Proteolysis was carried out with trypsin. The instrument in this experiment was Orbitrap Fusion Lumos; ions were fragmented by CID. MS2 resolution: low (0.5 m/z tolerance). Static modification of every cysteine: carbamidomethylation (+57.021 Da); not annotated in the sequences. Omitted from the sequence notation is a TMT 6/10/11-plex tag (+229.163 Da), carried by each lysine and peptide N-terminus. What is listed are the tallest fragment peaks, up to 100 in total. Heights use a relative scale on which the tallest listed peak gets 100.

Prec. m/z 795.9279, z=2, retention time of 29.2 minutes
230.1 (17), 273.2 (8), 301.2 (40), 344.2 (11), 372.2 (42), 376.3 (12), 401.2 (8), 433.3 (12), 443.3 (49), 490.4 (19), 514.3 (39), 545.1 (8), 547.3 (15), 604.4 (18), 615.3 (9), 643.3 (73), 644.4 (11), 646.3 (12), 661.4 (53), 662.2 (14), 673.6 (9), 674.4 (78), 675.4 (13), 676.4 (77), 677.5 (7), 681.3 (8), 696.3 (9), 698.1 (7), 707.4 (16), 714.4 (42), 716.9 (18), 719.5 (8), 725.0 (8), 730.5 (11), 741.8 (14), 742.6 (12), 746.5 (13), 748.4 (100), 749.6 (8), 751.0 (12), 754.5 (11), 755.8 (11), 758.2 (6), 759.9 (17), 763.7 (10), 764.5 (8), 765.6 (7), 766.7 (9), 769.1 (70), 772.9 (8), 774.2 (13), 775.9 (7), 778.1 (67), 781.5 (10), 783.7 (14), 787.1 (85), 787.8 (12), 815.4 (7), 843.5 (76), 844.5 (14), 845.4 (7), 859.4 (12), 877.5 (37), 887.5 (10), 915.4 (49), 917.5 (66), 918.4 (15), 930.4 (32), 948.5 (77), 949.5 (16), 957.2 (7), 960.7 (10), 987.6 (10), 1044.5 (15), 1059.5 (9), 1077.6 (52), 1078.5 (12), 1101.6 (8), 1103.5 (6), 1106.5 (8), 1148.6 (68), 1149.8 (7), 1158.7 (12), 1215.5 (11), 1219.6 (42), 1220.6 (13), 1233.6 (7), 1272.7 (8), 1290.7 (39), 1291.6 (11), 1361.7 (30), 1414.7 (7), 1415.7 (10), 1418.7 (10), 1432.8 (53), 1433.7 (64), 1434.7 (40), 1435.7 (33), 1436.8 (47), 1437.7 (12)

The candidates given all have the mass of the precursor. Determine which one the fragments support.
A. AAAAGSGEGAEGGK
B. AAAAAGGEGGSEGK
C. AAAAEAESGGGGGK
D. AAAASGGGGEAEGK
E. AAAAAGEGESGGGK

Chosen: C (AAAAEAESGGGGGK).

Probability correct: 0.99
Fragment annotation: 273.2 a1, 301.2 b1, 372.2 b2, 376.3 y1, 433.3 y2, 443.3 b3, 490.4 y3, 514.3 b4, 547.3 y4, 604.4 y5, 615.3 a5, 643.3 b5, 661.4 y6, 662.2 y6 iso1, 696.3 b6-H2O, 714.4 b6, 730.5 y7-H2O, 748.4 y7, 749.6 y7 iso1, 787.1 prec-H2O++, 815.4 a7, 843.5 b7, 844.5 b7 iso1, 877.5 y8, 930.4 b8, 948.5 y9, 949.5 y9 iso1, 987.6 b9, 1044.5 b10, 1059.5 y10-H2O, 1077.6 y10, 1078.5 y10 iso1, 1101.6 b11, 1148.6 y11, 1149.8 y11 iso1, 1158.7 b12, 1215.5 b13, 1219.6 y12, 1220.6 y12 iso1, 1272.7 y13-H2O, 1290.7 y13, 1291.6 y13 iso1